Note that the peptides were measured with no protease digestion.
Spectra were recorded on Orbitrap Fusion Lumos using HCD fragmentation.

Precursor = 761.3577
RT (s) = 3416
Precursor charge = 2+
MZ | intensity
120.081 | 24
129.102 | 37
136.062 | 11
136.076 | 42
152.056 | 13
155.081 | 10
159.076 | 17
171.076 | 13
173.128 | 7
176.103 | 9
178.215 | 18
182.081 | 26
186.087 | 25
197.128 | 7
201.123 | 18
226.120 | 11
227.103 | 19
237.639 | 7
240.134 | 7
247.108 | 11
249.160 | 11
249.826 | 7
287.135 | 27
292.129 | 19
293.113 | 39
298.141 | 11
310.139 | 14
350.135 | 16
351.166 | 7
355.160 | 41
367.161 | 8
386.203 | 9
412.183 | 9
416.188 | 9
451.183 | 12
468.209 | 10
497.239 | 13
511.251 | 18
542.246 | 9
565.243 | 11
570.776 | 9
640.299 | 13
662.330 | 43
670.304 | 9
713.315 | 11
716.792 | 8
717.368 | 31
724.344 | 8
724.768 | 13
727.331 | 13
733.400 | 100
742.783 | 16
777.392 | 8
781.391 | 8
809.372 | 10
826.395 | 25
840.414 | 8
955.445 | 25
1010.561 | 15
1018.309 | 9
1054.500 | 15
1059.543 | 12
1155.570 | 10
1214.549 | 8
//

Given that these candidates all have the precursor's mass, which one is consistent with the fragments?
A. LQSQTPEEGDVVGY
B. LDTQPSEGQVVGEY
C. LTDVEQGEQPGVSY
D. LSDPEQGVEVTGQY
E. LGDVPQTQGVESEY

Option D: LSDPEQGVEVTGQY. The counts of b and y ions that match are 1 for A, 1 for B, 1 for C, 11 for D and 1 for E.

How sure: near certain
Fragment matches: [(136.076, "Y immonium"), (173.128, "a2"), (182.081, "y1"), (201.123, "b2"), (287.135, "int. TGQ"), (292.129, "y2-H2O"), (293.113, "y2-NH3"), (298.141, "b3-H2O"), (310.139, "y2"), (350.135, "y3-NH3"), (355.160, "int. PEQ"), (367.161, "y3"), (386.203, "int. VTGQ"), (412.183, "int. PEQG"), (451.183, "y4-NH3"), (468.209, "y4"), (511.251, "int. PEQGV"), (542.246, "b5"), (670.304, "b6"), (727.331, "b7"), (809.372, "b8-NH3"), (826.395, "b8"), (955.445, "b9"), (1054.500, "b10")]